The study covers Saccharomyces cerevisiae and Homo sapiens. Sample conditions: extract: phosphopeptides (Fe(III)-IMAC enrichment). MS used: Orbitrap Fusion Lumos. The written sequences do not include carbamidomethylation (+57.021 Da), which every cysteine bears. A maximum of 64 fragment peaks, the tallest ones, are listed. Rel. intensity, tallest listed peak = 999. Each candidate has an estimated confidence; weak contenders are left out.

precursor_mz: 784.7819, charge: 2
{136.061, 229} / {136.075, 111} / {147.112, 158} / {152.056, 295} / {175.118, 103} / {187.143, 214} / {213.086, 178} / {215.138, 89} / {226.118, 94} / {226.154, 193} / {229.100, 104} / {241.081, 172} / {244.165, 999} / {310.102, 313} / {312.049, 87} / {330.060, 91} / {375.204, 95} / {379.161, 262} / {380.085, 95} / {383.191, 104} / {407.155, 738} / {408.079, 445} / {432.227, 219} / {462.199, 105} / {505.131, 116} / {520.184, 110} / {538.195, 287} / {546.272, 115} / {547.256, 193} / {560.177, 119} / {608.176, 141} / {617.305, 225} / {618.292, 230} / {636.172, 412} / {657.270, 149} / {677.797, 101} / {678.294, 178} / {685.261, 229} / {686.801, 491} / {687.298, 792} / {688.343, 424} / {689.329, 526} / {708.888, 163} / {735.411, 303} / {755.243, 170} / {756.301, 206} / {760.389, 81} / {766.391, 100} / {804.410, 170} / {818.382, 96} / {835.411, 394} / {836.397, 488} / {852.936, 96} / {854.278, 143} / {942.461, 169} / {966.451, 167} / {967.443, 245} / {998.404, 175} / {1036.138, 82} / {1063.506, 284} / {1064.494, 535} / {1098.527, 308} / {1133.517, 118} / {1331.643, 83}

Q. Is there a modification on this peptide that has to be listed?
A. Yes. Modification entry: acetylation on the N-terminus, phosphorylation on S1 and phosphorylation on S3.

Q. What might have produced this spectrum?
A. [Acetyl]-S[Phospho]ES[Phospho]PMFAANGMPK
Confidence: 0.99

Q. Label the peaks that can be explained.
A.
mz,ion
147.11,y1
226.15,y2-H2O
241.08,b2-H3PO4
244.17,y2
375.20,y3
408.08,b3-H3PO4
432.23,y4
505.13,b4-H3PO4
546.27,y5
617.31,y6
636.17,b5-H3PO4
688.34,y7
818.38,y8-NH3
835.41,y8
854.28,b7-H3PO4
966.45,y9
1063.51,y10

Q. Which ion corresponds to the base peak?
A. The ion y2 accounts for m/z 244.165: the last 2 residues (PK), charge 1+.

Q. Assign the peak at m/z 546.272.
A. The ion y5 gives the peak at m/z 546.272; it corresponds to the last 5 residues (NGMPK), charge 1+.

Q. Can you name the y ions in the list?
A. y1, y2, y3, y4, y5, y6, y7, y8, y9 and y10.